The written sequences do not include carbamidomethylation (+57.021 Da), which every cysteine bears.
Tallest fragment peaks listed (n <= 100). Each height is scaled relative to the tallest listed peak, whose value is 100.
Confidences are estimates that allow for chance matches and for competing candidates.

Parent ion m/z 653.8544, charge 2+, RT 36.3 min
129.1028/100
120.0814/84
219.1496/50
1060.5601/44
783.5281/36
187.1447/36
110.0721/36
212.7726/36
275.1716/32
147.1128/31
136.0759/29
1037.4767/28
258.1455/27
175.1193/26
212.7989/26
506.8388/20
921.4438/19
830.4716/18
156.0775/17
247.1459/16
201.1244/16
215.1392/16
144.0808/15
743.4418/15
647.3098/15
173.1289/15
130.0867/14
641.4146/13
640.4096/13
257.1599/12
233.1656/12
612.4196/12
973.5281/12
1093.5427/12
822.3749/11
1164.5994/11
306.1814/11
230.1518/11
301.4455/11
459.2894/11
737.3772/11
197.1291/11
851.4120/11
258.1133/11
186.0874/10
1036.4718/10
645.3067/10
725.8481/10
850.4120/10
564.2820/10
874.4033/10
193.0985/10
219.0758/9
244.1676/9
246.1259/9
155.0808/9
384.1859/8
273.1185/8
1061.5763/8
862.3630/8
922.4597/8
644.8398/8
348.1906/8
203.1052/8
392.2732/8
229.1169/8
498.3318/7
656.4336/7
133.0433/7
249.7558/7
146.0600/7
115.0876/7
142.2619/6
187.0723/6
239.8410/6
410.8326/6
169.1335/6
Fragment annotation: [(147.1128, "y1"), (459.2894, "y4"), (743.4418, "y7"), (830.4716, "y8"), (1060.5601, "y10"), (247.1459, "b2"), (348.1906, "b3"), (129.1028, "y1-H2O"), (130.0867, "y1-NH3"), (219.1496, "a2"), (644.8398, "precursor-H2O^2"), (273.1185, "internal SNA"), (120.0814, "imm(F)")]
Call: FVTESNAVAQLK
Assignment confidence: 0.60
Could also be: FVTESNAVALQK 0.35
The order of two neighbouring residues is in doubt.
Measured neutral mass: 1305.694 Da

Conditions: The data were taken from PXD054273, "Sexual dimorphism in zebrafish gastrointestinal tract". The sample was obtained from Danio rerio. Recorded for this sample: material: gastrointestinal tract. The digestion used trypsin. Instrument: Q Exactive HF, HCD.